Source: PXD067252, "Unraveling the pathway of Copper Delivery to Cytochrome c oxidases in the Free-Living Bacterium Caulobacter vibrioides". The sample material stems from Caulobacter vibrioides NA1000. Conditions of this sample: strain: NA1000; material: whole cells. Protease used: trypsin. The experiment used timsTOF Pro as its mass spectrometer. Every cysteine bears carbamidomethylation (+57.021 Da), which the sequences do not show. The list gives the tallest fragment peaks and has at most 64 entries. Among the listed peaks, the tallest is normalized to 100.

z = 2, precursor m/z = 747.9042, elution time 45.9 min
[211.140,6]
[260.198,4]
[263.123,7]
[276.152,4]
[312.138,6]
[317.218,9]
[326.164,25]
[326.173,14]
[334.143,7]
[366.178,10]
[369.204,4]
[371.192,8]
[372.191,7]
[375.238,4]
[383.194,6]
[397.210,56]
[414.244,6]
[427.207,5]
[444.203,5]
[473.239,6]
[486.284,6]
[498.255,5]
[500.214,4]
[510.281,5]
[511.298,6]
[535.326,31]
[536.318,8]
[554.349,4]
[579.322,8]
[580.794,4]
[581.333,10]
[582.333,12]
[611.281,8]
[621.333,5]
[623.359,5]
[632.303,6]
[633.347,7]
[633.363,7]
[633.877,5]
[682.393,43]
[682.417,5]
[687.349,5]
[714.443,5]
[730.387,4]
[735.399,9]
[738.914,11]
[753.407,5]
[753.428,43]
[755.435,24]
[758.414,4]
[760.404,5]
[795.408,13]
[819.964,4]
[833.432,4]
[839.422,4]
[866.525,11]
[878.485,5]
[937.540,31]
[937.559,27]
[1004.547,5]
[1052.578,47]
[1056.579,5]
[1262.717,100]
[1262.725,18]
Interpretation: MTPIDAIAFFAGLK
Estimated confidence: secure
Other contenders: nothing close
Elemental formula: C71H111N15O18S; Calculated mass: 1493.7952 Da; Mass error: -0.9 ppm; Share of listed intensity explained: 55%; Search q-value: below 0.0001; Protein match: ABC transporter ATP-binding protein (CCNA_03408, A0A0H3CC83); Position in protein: 89-102; Protein's organism: Caulobacter vibrioides; Neutral mass: 1493.794 Da; Stretches of unproven order: M1-T2, P3-I4, F10-A11, L13-K14
Peaks accounted for: 260.198 [y2 +LK]; 317.218 [y3 +G]; 535.326 [y5 +FA]; 682.393 [y6 +F]; 753.428 [y7 +A]; 866.525 [y8 +I]; 937.559 [y9 +A]; 1052.578 [y10 +D]; 1262.717 [y12 +PI]; 312.138 [b3-H2O]; 611.281 [b6-H2O]; 795.408 [b8-H2O]; 326.173 [internal PID]; 371.192 [internal DAIA]; 397.210 [internal PIDA]; 581.333 [internal PIDAIA]